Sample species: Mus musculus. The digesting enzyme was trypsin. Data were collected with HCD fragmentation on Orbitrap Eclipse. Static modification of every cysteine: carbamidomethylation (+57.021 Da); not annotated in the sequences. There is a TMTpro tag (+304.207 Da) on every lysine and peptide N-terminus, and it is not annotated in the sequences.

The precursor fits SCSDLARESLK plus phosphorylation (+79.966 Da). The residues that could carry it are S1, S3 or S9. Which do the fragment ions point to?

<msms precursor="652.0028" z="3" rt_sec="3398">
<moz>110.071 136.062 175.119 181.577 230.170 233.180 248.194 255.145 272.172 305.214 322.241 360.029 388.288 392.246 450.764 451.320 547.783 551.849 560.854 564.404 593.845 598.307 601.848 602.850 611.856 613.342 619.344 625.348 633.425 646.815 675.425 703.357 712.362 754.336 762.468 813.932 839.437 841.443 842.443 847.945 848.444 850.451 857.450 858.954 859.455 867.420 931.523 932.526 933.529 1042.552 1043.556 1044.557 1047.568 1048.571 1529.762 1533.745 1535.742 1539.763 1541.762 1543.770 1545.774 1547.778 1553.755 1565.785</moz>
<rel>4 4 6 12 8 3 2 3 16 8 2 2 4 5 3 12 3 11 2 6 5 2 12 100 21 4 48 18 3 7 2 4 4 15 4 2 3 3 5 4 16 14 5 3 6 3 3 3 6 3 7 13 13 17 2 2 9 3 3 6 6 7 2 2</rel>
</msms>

The site of modification is S9; the peptide is SCSDLARES(ph)LK. A fit to b7^2+ at 547.783, b4 at 754.336 and b5 at 867.420 is obtained with S9 and not with S3. Placement on S9 fits b1 at 392.246, b7^2+ at 547.783 and b4 at 754.336; placement on S1 does not.

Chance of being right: 99%
Peak labels: intact tag 305.21, b1 392.25, y1 451.32, b7^2+ 547.78, y7-H3PO4^2+ 551.85, y2 564.40, precursor-H3PO4^3+ 619.34, y3-H3PO4 633.43, b9-H3PO4^2+ 646.82, b10-H3PO4^2+ 703.36, b4 754.34, y4-H3PO4 762.47, b5 867.42